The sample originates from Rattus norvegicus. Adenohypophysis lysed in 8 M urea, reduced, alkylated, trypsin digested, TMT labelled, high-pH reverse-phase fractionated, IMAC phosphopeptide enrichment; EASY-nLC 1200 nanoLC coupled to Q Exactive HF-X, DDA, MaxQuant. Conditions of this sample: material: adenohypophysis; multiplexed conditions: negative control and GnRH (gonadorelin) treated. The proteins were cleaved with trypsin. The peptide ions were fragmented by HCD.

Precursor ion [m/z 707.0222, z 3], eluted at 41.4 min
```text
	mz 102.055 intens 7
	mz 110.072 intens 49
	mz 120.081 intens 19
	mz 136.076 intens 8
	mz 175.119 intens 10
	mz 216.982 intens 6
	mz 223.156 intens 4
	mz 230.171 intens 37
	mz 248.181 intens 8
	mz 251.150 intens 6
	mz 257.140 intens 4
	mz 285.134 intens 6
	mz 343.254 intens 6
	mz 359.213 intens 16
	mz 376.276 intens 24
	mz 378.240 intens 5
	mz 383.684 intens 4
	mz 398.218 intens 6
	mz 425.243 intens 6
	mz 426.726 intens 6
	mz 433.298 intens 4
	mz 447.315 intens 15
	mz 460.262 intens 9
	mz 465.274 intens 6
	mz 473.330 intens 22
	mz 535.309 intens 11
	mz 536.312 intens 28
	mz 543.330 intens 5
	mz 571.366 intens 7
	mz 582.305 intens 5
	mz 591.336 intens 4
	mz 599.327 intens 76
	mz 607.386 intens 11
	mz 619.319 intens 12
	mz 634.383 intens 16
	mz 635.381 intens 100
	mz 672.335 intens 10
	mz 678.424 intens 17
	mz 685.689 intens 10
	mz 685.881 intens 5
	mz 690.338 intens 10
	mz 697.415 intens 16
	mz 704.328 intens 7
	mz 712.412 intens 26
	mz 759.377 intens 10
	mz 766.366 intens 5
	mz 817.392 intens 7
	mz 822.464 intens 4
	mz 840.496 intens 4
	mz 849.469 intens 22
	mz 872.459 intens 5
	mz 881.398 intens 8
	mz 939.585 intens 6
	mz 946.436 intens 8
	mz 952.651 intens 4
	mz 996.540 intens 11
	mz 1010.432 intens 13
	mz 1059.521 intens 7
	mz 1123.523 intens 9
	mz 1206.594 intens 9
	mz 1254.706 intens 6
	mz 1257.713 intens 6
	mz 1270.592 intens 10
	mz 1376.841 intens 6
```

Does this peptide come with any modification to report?
Yes (a TMT 6/10/11-plex tag on the N-terminus and oxidation on M4).

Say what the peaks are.
y1 at 175.12; y5 at 599.33; y6 at 712.41; y7 at 849.47; y7 2+ at 425.24; y8 at 996.54; b1 at 359.21; b4 at 766.37; b5 at 881.40; b6 at 1010.43; b7 at 1123.52; b8 at 1270.59; b9 2+ at 704.33; y5-NH3 at 582.31; b5-CH4SO at 817.39; b6-CH4SO at 946.44; b7-CH4SO at 1059.52; b8-CH4SO at 1206.59; a3 at 591.34; parent-CH4SO 3+ at 685.69; IFH internal at 398.22; Imm-E at 102.06; Imm-H at 110.07; Imm-F at 120.08; Imm-Y at 136.08; tag ion at 230.17

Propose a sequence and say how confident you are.
(+229.16)-EPYM(+15.99)DEIFHLPQAQR
Match confidence: high